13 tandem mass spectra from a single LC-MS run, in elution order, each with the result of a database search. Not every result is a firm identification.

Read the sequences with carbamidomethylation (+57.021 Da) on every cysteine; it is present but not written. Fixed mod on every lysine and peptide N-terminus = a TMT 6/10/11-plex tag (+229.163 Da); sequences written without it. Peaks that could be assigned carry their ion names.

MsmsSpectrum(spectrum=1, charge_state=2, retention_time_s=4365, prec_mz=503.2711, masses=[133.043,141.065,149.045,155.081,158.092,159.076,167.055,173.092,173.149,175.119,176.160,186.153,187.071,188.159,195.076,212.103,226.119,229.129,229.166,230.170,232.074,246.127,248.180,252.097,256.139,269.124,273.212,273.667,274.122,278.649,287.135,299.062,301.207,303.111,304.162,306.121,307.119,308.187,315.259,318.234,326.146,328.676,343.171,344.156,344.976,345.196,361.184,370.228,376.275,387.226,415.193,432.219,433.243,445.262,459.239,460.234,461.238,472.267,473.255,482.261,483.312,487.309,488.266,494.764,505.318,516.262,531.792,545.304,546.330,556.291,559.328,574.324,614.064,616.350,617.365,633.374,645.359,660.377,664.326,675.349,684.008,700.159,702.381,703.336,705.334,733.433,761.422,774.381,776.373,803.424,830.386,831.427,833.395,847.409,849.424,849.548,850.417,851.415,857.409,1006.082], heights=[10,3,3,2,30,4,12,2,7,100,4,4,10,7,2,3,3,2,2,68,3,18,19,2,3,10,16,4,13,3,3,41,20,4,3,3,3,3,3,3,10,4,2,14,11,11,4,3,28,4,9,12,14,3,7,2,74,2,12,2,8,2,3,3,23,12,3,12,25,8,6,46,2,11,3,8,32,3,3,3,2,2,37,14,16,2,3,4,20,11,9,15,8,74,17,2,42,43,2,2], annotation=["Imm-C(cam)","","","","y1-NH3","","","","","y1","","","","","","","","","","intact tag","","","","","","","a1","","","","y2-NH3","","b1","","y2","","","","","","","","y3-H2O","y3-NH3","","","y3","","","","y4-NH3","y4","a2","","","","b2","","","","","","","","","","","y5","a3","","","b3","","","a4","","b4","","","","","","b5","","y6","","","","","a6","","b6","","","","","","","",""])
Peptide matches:
- ACIAGER: secure, 99%
Monoisotopic mass: 1004.5276 Da
Precursor mass error: +0.0 ppm
Stretches of unproven order: none

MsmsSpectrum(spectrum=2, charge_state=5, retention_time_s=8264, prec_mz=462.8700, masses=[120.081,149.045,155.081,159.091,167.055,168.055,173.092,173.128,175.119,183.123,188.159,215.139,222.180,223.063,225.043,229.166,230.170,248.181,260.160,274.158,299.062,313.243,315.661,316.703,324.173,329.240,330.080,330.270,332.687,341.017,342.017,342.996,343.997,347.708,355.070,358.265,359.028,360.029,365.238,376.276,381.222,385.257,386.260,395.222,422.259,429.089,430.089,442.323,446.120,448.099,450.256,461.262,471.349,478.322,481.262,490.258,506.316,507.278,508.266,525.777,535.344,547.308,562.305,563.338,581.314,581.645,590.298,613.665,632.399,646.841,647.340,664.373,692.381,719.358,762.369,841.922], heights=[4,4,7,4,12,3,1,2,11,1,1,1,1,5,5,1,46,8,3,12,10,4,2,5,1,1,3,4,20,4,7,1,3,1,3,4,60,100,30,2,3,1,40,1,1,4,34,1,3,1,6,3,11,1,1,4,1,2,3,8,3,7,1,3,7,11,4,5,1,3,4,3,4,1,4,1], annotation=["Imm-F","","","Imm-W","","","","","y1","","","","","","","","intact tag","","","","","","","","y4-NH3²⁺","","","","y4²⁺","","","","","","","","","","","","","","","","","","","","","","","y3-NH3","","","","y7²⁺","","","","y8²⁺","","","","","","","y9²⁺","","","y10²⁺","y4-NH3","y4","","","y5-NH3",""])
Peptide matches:
- LKPGYLEATVDWFRR via the M+1 peak: probable, 90%
Monoisotopic mass: 2308.3098 Da
Protein: Inorganic pyrophosphatase (PPA1, Q15181)
Stretches of unproven order: L1-Y5, T9-D11, W12-R14

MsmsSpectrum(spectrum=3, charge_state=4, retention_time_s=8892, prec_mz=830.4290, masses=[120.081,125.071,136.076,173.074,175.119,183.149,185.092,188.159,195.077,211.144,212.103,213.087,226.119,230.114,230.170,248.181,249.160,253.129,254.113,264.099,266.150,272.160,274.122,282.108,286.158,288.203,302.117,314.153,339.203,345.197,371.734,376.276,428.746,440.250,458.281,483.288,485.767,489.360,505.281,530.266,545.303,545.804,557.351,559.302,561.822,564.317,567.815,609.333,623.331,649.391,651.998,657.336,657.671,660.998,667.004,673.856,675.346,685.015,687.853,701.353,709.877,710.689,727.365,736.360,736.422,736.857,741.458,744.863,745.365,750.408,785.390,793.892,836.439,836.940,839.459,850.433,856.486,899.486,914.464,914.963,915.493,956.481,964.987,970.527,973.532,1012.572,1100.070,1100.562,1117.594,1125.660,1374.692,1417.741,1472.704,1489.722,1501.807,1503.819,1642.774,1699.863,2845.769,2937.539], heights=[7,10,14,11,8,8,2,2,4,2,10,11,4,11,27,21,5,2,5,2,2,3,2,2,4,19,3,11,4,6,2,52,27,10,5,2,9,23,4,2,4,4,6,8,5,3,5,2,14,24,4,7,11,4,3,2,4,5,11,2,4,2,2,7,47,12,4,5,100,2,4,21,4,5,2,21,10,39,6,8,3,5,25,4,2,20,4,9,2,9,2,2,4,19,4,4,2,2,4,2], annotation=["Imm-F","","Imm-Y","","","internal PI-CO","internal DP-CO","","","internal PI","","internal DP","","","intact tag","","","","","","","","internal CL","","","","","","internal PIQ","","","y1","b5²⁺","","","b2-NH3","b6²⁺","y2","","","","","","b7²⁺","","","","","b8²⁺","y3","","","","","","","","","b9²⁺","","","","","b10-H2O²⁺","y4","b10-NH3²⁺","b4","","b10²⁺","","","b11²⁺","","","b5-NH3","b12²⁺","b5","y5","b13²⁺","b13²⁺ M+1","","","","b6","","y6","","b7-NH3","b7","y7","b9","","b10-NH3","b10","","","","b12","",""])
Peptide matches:
- RNLQDNFQEDPIQM(+15.99)SMIIYSCLK via the M+1 peak: uncertain, 50%
- RNLQDNFQEDPIQMSM(+15.99)IIYSCLK via the M+1 peak: uncertain, 40%
Protein: Signal transducer and activator of transcription 1-alpha/beta (STAT1, P42224)

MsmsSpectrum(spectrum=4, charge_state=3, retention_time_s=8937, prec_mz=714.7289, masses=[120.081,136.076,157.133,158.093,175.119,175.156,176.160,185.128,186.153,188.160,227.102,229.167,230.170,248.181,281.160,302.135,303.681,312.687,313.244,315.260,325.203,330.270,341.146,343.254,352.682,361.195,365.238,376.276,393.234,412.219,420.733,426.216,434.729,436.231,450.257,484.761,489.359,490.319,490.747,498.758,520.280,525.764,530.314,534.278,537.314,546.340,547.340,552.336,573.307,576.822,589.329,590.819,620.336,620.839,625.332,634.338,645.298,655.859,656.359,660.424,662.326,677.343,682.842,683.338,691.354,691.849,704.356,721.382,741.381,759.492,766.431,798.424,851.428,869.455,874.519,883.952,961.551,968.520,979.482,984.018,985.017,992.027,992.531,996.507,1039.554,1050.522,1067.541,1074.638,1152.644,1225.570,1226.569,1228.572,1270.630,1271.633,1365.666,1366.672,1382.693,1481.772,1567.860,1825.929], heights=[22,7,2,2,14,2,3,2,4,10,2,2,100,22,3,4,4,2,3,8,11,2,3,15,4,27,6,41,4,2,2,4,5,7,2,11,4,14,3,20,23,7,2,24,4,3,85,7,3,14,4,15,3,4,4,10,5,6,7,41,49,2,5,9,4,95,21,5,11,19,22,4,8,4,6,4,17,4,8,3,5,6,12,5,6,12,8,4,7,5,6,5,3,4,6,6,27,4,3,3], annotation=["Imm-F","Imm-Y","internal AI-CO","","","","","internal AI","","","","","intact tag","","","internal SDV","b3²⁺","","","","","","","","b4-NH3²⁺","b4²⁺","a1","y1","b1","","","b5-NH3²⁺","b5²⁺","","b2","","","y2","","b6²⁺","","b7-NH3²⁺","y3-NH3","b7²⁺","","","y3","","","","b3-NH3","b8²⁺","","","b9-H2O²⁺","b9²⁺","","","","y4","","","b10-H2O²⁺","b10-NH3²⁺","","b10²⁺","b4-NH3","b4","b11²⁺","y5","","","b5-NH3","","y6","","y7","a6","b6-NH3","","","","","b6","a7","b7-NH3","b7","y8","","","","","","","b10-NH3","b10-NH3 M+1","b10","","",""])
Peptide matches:
- YGRDFQAISDVIGNK via the M+1 peak: secure, 99%
Monoisotopic mass: 2140.1682 Da
Protein: REST corepressor 1 (RCOR1, Q9UKL0)
Stretches of unproven order: none

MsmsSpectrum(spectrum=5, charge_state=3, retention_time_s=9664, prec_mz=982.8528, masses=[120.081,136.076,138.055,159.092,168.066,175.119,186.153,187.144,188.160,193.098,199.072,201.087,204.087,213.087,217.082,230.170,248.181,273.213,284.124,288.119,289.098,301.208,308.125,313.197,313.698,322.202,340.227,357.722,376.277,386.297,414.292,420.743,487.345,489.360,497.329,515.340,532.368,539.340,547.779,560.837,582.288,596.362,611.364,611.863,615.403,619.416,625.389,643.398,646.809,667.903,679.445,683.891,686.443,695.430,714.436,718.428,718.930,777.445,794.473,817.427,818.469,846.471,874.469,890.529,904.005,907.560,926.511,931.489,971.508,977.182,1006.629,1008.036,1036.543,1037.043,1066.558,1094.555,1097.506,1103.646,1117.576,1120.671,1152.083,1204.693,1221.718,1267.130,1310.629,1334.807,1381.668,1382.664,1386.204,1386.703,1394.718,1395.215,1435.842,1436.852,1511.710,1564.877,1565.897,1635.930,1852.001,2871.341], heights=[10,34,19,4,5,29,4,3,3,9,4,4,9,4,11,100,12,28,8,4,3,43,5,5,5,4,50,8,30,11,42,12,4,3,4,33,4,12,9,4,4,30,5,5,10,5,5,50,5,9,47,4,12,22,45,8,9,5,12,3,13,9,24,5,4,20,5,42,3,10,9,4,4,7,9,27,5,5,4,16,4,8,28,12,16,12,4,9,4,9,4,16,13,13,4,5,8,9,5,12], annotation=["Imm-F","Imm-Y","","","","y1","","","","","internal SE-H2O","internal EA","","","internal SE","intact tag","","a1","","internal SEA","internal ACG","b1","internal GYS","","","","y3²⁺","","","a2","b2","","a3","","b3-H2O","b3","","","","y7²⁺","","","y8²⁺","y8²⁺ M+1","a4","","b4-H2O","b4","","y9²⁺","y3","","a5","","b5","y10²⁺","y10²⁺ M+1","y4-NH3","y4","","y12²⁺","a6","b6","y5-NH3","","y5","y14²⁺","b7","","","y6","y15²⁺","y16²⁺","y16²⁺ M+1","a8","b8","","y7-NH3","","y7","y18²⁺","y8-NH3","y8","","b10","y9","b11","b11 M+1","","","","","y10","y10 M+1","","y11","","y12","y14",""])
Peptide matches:
- ALTQACGYSEAETLTNVLDFKR via the M+1 peak: secure, 99%
Monoisotopic mass: 2944.5370 Da
Protein: Disco-interacting protein 2 homolog A (DIP2A, Q14689)
Stretches of unproven order: S9-E10, F20-K21

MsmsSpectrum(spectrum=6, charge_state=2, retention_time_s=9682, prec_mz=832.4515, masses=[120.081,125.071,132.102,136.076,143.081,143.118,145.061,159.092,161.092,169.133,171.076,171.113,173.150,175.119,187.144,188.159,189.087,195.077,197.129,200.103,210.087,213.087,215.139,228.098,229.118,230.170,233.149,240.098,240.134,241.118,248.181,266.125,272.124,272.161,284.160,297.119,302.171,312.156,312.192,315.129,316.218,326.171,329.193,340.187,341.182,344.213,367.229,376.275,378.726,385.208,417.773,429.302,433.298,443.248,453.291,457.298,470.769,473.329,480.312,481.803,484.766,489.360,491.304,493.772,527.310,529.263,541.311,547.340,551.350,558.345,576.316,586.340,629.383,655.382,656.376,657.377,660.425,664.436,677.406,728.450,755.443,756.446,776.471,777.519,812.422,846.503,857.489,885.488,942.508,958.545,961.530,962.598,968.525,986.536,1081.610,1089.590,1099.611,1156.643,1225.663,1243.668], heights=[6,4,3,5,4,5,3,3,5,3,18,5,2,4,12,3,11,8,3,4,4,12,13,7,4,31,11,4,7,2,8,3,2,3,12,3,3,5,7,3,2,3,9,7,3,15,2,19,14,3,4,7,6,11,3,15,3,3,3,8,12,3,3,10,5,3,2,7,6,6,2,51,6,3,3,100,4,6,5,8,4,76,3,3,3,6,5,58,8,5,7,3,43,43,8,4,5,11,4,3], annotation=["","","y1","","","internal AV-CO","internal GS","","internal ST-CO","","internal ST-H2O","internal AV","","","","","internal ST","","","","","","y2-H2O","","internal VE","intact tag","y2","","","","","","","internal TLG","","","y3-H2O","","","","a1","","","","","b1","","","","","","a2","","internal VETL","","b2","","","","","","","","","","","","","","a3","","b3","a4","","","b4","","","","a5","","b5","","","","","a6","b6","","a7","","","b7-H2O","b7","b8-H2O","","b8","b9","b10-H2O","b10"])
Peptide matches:
- NLEAVETLGSTSTI: secure, 99%
Monoisotopic mass: 1662.8879 Da
Precursor mass error: +0.3 ppm
Stretches of unproven order: T11-S12

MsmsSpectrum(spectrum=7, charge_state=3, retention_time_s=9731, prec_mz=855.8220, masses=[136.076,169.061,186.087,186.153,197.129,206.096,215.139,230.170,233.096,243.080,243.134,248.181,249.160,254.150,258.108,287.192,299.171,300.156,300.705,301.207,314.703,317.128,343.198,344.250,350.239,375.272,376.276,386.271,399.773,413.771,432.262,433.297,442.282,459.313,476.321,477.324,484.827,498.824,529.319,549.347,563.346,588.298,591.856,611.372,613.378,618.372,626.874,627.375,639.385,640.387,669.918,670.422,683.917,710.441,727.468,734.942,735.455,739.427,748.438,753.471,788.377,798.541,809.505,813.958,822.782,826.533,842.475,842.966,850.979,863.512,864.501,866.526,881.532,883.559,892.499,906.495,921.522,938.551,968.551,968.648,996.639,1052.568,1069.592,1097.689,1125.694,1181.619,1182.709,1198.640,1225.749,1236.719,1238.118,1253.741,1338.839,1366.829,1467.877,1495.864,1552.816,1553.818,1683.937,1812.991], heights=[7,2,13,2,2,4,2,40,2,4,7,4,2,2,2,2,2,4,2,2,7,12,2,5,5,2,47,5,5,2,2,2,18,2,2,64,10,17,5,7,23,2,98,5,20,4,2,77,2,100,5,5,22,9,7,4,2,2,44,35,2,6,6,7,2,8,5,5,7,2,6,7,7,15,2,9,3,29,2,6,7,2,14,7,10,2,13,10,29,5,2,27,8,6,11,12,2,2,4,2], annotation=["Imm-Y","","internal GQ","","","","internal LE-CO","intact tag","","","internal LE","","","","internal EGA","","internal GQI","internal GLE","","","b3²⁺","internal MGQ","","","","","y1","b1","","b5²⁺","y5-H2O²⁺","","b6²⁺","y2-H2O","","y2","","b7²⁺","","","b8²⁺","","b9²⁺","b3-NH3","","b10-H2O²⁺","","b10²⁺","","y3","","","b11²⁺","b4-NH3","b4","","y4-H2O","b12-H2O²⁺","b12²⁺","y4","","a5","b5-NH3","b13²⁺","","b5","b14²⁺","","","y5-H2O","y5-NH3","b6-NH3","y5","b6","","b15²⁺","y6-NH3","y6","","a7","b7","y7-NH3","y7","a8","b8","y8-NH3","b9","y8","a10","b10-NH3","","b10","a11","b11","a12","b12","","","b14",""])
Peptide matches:
- RLEVVGLEGAIEMGQIYTK via the M+1 peak: secure, 99%
Monoisotopic mass: 2563.4449 Da
Protein: Diacylglycerol kinase alpha (DGKA, P23743)
Stretches of unproven order: L2-E3

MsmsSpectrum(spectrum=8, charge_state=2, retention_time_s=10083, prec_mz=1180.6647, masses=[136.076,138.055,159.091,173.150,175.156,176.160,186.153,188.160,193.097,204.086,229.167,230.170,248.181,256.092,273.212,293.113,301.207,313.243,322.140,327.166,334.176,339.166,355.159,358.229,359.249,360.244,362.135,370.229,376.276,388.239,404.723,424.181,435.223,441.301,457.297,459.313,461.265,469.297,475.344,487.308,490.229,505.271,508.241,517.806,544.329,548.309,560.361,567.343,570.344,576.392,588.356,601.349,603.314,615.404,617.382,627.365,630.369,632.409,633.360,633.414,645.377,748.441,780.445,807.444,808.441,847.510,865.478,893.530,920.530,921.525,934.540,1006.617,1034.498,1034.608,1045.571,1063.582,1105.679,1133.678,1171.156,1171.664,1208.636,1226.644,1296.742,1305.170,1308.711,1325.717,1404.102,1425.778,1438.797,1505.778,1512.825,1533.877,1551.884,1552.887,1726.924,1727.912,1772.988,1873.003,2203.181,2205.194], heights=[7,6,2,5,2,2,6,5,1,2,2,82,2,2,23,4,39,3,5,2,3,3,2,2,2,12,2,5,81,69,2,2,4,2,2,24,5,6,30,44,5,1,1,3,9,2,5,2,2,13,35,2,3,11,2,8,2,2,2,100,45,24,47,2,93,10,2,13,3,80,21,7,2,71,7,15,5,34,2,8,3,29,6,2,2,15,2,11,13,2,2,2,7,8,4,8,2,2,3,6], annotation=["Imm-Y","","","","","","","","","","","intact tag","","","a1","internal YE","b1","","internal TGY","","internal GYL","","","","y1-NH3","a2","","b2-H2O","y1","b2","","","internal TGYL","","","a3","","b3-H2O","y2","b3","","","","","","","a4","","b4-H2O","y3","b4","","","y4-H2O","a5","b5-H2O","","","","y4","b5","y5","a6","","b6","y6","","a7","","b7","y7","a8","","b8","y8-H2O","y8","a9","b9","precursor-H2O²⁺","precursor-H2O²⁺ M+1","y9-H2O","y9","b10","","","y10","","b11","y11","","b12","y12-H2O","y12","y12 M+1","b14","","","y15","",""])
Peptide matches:
- ASVTGYLLVYESVDGTVK via the M+1 peak: secure, 99%
Monoisotopic mass: 2358.3088 Da
Protein: Tenascin (TNC, P24821)
Stretches of unproven order: none

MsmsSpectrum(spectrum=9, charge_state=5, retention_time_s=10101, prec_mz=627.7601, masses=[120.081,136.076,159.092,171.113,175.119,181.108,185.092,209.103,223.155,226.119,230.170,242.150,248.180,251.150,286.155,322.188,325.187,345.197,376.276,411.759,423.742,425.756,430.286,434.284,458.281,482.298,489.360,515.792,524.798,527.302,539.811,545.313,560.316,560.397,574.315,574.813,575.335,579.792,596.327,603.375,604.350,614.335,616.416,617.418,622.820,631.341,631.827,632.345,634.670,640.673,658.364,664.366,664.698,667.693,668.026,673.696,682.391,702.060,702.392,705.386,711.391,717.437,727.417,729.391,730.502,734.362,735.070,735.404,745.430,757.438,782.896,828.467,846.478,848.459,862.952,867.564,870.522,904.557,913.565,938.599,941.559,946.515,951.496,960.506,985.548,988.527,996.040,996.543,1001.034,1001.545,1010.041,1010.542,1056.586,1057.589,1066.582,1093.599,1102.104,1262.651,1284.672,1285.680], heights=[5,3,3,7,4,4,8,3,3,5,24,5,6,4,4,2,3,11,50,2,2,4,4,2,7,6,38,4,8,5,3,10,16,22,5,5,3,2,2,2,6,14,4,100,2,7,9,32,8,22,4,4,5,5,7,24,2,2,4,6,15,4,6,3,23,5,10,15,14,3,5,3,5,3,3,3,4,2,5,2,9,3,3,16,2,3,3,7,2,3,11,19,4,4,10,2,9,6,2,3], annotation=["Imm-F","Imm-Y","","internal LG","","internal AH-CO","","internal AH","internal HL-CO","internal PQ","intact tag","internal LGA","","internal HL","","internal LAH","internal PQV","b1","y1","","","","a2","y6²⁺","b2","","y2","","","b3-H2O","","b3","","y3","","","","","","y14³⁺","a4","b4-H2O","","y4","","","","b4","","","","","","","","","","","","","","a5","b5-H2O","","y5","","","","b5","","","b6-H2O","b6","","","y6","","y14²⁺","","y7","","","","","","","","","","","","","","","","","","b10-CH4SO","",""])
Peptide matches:
- DISSITM(+15.99)FADYRLPQVLAHLGALK via the M+1 peak: probable, 85%
Monoisotopic mass: 3132.7411 Da
Protein: Queuosine 5'-phosphate N-glycosylase/hydrolase (QNG1, Q5T6V5)
Stretches of unproven order: M7-D10, Y11-L17

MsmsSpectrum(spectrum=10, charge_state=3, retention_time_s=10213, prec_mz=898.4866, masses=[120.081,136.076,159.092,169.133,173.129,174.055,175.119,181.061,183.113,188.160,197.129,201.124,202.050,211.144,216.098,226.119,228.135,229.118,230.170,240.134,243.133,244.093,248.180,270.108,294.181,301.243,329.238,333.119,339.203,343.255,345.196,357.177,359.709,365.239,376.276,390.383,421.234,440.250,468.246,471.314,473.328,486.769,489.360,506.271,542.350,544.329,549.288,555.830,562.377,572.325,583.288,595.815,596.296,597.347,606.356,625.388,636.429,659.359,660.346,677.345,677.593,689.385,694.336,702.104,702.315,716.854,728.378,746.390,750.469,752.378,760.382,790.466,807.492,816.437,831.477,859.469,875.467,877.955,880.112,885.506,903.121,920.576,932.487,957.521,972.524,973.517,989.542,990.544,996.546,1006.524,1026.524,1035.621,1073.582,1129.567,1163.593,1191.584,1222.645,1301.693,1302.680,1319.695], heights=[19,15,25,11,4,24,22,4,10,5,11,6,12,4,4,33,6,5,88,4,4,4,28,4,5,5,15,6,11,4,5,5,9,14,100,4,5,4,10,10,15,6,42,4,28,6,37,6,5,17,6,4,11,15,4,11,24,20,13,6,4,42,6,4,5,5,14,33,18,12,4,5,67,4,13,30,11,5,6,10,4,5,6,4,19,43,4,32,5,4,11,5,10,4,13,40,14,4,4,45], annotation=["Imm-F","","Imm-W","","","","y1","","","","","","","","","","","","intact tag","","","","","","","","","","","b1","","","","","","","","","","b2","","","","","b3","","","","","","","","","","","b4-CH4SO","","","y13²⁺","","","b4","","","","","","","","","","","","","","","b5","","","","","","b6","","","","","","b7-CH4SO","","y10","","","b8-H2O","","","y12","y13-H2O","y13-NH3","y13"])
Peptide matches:
- LQAM(+15.99)WGQSLLPPVSTSFTTGGLR via the M+1 peak: probable, 90%
Monoisotopic mass: 2691.4257 Da
Protein: Tenascin-X (TNXB, P22105)
Stretches of unproven order: Q7-L10, P12-V13, S14-L22

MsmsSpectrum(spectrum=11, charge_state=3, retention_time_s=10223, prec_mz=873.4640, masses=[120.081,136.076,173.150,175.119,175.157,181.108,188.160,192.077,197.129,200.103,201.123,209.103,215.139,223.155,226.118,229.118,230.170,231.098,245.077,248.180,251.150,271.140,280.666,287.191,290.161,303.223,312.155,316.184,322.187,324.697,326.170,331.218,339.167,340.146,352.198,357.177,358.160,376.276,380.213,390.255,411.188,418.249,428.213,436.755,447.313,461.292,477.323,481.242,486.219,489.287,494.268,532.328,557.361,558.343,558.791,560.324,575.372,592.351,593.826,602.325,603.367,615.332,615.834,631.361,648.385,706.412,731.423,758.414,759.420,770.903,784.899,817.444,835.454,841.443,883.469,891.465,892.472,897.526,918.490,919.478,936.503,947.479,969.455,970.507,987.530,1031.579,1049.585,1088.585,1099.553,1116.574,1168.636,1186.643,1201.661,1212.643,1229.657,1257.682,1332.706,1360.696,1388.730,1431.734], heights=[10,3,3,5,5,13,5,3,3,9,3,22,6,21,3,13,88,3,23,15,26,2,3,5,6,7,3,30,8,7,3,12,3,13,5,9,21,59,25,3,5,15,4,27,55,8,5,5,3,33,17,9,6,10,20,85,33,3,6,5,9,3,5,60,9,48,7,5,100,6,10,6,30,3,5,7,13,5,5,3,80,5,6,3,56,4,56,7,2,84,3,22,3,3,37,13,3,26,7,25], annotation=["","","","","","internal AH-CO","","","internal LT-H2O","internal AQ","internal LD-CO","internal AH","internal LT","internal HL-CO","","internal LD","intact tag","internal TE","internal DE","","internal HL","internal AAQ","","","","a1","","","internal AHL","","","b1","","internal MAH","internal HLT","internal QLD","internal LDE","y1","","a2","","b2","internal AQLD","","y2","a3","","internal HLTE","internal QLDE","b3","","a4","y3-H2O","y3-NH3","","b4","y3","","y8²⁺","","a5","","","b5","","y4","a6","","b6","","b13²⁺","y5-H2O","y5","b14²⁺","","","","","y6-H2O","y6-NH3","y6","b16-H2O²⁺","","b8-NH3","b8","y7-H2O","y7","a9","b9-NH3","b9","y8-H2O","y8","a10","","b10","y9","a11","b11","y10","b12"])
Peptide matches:
- TSAAAQLDELMAHLTEMQAK via the M+1 peak: secure, 99%
Monoisotopic mass: 2616.3657 Da
Protein: Leupaxin (LPXN, O60711)
Stretches of unproven order: L7-D8

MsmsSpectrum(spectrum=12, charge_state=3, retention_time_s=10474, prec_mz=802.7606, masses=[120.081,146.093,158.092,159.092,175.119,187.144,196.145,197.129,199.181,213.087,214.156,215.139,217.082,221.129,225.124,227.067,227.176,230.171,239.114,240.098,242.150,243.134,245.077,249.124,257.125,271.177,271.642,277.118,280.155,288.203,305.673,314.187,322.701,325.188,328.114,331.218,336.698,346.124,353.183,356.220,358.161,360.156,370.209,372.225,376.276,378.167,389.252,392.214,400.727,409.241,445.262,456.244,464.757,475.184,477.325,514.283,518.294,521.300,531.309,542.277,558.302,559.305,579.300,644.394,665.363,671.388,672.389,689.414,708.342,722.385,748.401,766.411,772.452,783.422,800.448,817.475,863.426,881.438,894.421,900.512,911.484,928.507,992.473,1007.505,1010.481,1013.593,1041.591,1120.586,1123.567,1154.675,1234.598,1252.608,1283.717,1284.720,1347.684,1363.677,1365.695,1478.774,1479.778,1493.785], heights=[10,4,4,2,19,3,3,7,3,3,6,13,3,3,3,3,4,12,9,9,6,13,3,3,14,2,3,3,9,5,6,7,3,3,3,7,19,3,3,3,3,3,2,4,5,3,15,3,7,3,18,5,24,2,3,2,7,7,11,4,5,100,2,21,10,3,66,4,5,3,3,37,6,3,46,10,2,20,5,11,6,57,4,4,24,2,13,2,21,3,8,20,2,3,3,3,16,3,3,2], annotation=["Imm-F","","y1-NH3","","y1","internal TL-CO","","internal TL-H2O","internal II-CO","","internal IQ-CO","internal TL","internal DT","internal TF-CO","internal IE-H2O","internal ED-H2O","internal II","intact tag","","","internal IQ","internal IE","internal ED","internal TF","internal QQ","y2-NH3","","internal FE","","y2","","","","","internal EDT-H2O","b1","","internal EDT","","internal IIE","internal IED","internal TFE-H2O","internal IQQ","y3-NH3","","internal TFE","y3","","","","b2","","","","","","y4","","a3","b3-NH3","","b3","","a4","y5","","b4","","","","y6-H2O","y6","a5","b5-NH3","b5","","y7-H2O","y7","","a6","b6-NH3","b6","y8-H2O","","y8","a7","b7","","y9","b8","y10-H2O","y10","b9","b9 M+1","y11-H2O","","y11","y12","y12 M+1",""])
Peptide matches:
- TNNIQQIIEIEDTFETLR: secure, 99%
Monoisotopic mass: 2405.2641 Da
Precursor mass error: -1.7 ppm
Protein: Transforming growth factor-beta-induced protein ig-h3 (TGFBI, Q15582)
Stretches of unproven order: none

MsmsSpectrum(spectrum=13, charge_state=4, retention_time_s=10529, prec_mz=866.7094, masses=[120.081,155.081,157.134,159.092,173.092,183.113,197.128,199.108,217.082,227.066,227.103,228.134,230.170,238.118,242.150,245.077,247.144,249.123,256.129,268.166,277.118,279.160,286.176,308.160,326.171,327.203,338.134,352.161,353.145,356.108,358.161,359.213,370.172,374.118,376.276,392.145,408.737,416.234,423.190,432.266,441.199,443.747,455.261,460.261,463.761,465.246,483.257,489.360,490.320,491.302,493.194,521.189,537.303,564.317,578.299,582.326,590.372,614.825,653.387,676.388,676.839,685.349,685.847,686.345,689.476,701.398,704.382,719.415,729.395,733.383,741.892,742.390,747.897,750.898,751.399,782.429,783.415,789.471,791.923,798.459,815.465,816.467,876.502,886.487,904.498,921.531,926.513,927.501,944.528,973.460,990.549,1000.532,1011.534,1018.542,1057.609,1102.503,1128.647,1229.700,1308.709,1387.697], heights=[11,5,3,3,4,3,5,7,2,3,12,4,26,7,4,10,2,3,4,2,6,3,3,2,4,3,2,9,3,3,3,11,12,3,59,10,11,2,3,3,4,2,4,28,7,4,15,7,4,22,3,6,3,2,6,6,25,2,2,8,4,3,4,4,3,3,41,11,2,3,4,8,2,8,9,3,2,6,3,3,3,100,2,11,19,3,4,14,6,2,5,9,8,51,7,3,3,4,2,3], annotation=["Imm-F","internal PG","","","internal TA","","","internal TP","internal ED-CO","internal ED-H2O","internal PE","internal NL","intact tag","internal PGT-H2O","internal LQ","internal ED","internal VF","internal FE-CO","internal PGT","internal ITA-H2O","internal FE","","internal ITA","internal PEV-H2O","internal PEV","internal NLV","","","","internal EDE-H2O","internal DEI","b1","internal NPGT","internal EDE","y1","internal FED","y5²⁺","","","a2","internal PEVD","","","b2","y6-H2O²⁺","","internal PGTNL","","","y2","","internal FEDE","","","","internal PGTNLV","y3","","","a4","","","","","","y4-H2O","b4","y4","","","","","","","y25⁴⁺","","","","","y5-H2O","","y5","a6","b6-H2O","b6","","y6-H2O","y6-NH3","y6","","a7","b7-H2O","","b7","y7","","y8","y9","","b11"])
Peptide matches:
- ETPFLSNPGTNLVFEDEITALQPEVDK via the M+2 peak: secure, 99%
Monoisotopic mass: 3460.8019 Da
Protein: 5'-nucleotidase (NT5E, P21589)
Stretches of unproven order: P3-F4, L5-S6, P8-N11, L12-I18

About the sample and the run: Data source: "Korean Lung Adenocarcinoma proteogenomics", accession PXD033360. Material from Homo sapiens was analysed. The sample: material: lung tissue; clinical group: never-smoker lung adenocarcinoma without EGFR or ALK alteration; extract: tryptic peptides, high-pH reversed-phase fraction, global proteome; fraction: 6. The protease used was trypsin. For these measurements the instrument was Q Exactive and fragmentation was done by HCD.